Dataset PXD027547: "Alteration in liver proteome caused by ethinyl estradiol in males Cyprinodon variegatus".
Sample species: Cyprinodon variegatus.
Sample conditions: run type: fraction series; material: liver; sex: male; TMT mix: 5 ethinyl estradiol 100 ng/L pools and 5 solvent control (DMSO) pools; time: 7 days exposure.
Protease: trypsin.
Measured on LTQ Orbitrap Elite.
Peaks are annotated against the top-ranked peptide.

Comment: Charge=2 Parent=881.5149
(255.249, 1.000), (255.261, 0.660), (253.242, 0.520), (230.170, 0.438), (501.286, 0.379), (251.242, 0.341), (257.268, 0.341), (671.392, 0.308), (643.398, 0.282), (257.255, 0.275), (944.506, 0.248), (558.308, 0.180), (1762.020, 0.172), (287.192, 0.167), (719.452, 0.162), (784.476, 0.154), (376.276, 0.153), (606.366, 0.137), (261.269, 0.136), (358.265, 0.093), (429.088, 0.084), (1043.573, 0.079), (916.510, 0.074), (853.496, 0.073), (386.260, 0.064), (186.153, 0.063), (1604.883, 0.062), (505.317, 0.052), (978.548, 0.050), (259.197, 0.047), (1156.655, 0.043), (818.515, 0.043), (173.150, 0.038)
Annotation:
376.276: y1
505.317: y2
606.366: y3
719.452: y4
818.515: y5
978.548: y6
287.192: b1
386.260: b2
501.286: b3
558.308: b4
671.392: b5
784.476: b6
944.506: b7
1043.573: b8
1156.655: b9
259.197: a1
358.265: a2
643.398: a5
916.510: a7
1762.020: precursor
230.170: cleaved tag
Candidate peptides:
  [TMT6plex]-GVDGLLC[Carbamidomethyl]VLTEK[TMT6plex] - very high, 99%
PTMs: a TMT 6/10/11-plex tag on the N-terminus, carbamidomethylation on C7 and a TMT 6/10/11-plex tag on K12 | Chemical formula: C72[13C]8H138N16[15N]2O23S | Precursor error: +2.3 ppm | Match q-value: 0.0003 | Protein: Glyoxylate reductase/hydroxypyruvate reductase (A0A3Q2GP95) | Protein's organism: Cyprinodon variegatus | Residues whose order the peaks leave open: none